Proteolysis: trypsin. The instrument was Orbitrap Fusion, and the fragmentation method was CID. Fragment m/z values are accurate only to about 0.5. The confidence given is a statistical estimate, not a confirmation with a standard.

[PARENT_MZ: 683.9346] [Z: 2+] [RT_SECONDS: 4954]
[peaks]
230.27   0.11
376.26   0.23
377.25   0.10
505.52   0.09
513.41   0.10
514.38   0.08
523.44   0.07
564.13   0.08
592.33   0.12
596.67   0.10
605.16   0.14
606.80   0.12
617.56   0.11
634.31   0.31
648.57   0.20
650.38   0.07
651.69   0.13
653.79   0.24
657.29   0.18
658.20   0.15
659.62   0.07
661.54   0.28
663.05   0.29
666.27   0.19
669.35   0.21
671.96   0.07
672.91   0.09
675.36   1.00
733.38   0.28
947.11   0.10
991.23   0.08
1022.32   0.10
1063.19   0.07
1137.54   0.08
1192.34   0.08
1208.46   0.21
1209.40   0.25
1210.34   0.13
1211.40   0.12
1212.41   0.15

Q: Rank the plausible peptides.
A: [TMT6plex]-FTRPLFK[TMT6plex]
Chance of being right: 85%

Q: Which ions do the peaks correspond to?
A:
* 376.26 = y(1)
* 523.44 = y(2)
* 733.38 = y(4)
* 634.31 = b(3)
* 675.36 = p-H2O(2+)